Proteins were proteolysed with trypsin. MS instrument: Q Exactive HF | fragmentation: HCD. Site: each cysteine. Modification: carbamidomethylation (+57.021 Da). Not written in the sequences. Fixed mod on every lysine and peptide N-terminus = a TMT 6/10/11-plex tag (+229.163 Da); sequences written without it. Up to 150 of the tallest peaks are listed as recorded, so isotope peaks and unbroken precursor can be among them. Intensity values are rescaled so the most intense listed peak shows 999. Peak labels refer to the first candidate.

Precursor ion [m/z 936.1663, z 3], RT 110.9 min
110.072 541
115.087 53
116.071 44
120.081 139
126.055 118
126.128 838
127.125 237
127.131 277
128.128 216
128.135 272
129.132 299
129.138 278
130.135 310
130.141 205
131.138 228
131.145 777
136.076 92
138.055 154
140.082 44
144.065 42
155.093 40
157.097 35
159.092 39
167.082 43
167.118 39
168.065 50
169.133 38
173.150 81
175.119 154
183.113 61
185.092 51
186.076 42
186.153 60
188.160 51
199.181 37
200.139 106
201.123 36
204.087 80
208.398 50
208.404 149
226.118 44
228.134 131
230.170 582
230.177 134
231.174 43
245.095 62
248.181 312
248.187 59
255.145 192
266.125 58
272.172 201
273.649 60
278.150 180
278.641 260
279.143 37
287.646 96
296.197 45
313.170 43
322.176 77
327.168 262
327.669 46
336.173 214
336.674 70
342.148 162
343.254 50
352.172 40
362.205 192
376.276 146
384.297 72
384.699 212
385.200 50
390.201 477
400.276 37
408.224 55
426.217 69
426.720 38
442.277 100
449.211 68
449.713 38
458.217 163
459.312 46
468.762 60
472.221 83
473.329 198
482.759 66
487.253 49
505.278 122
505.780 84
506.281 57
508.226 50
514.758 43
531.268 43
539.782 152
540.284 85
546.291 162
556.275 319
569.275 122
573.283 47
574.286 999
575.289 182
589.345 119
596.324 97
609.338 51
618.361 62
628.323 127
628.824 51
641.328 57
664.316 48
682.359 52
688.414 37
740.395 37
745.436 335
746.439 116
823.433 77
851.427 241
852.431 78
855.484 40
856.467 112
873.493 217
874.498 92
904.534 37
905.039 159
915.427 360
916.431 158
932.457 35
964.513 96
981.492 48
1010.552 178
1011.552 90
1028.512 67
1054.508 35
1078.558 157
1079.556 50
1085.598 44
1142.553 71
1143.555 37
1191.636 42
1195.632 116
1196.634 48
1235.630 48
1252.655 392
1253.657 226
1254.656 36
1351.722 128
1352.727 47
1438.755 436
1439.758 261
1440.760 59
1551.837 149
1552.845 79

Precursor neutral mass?
2805.477 Da; that is (m/z − 1.00728) times 3.

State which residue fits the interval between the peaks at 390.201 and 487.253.
The separation is 97.052, consistent with proline (P) at residue mass 97.053.

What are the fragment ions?
mz,ion
175.119,y1 +R
272.172,y2 +P
442.277,y4 +GL
589.345,y5 +F
688.414,y6 +V
745.436,y7 +G
873.493,y8 +Q
1010.552,y9 +H
1195.632,y11 +GQ
1252.655,y12 +G
1351.722,y13 +V
1438.755,y14 +S
1551.837,y15 +I
390.201,b1 +C
487.253,b2 +P
574.286,b3 +S
915.427,b6 +PPM[+15.9949]
1028.512,b7 +I
1142.553,b8 +N
255.145,y2-17
856.467,y8-17
1235.630,y12-17
556.275,b3-18
851.427,b6-64
964.513,b7-64
1078.558,b8-64
1191.636,b9-64
362.205,a1
546.291,a3
157.097,int VG
167.082,int PS-18
183.113,int IS-18
185.092,int PS
200.139,int IN-28
201.123,int IS
228.134,int IN
245.095,int PM[+15.9949]
266.125,int QH
342.148,int PPM[+15.9949]
472.221,int PM[+15.9949]IN
569.275,int PPM[+15.9949]IN
682.359,int PPM[+15.9949]INL
110.072,H immonium
120.081,F immonium
230.170,tag ion
126.128,reporter ion
127.125,reporter ion
127.131,reporter ion
128.128,reporter ion
128.135,reporter ion
129.132,reporter ion
129.138,reporter ion
130.135,reporter ion
130.141,reporter ion
131.138,reporter ion
131.145,reporter ion
231.174,tag ion+i
575.289,b3+i
746.439,y7+i
852.431,b6-64+i
874.498,y8+i
916.431,b6+i
1011.552,y9+i
1079.556,b8-64+i
1143.555,b8+i
1196.634,y11+i
1253.657,y12+i
1254.656,y12+2i
1352.727,y13+i
1439.758,y14+i
1440.760,y14+2i
1552.845,y15+i

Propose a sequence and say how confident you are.
CPSPPM[+15.9949]INLISVGGQHQGVFGLPR
Reliability: 99%

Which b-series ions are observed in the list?
b1, b2, b3, b6, b7 and b8.

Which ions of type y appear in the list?
y1, y2, y4, y5, y6, y7, y8, y9, y11, y12, y13, y14 and y15.